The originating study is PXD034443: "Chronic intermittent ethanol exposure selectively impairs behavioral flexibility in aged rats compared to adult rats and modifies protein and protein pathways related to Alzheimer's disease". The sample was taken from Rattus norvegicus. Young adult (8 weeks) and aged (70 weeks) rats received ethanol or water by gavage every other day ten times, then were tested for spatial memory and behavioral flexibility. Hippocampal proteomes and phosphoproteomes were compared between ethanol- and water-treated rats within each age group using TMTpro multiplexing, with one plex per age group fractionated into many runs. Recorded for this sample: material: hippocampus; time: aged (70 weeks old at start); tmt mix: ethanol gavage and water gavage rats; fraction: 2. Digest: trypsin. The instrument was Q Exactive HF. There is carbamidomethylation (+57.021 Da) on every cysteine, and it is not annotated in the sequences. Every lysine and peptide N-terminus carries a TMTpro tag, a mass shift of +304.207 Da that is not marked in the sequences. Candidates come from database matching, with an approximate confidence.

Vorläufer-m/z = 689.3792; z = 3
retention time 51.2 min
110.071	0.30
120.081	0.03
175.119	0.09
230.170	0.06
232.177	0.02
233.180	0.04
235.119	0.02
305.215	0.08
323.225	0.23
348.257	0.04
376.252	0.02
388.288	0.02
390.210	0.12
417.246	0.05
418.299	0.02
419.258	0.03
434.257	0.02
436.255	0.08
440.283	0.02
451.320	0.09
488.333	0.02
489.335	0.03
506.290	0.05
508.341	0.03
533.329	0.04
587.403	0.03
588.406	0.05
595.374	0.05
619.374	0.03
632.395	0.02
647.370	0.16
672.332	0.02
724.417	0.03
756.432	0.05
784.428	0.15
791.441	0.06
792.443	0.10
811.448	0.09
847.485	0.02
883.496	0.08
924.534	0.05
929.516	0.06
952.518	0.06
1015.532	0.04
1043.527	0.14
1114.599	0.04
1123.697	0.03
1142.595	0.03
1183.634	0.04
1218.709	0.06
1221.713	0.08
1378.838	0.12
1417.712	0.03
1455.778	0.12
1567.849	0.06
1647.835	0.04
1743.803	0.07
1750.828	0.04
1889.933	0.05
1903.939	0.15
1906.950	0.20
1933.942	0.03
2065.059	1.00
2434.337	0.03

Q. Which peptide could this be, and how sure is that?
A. DLNHVCVISESGK
Certainty: firm, 98%
Close rivals: none close

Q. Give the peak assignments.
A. 110.071 [imm H], 647.370 [b3], 784.428 [b4], 1043.527 [b6], 451.320 [y1], 811.448 [y5], 305.215 [cleaved tag], 883.496 [b5], 595.374 [y3], 756.432 [a4], 924.534 [y6], 533.329 [b2], 1183.634 [y8], 1114.599 [a7], 1015.532 [a6], 619.374 [a3], 508.341 [y2], 1142.595 [b7], 724.417 [y4]

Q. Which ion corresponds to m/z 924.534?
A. Peak at m/z 924.534, assigned y6: the last 6 residues (ISESGK), charge 1+.

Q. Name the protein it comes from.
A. Hypoxanthine-guanine phosphoribosyltransferase (Hprt1, P27605), residues 201 to 213; the same sequence is also encoded elsewhere (other genes: 2).

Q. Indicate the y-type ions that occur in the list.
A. y1, y2, y3, y4, y5, y6 and y8.

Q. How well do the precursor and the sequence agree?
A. Against the calculated m/z of 689.3780, the error is +1.7 ppm.